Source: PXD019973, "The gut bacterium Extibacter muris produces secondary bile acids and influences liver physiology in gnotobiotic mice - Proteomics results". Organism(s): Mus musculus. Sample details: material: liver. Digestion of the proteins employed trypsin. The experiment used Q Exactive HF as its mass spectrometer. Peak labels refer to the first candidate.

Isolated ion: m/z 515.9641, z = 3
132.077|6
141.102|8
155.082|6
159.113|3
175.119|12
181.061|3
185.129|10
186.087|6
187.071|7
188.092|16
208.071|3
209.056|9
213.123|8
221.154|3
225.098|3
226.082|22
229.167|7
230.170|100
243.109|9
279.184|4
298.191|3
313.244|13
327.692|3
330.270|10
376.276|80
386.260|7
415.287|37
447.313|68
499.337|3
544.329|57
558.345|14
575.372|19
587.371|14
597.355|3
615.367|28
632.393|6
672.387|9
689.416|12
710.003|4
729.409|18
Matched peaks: 376.276 [y(1) +K(+229.16)], 447.313 [y(2) +A], 575.372 [y(3) +Q], 689.416 [y(4) +N], 415.287 [b(2) +K(+229.16)G], 544.329 [b(3) +E], 615.367 [b(4) +A], 729.409 [b(5) +N], 558.345 [y(3)-NH3], 672.387 [y(4)-NH3], 597.355 [b(4)-H2O], 330.270 [a(1)], 587.371 [a(4)], 186.087 [AN internal], 187.071 [GE internal], 243.109 [NQ internal], 230.170 [whole tag]
Putative peptide: K(+229.16)GEANQNQAK(+229.16)
Assignment confidence: high
Formula: C59[13C]8H114N18[15N]2O21
Precursor error: +1.8 ppm
Backbone bonds with an ion: 8 of 9
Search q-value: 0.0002
Taxon: Mus musculus
Precursor neutral mass: 1544.870 Da
Order not shown by the fragments: K1-G2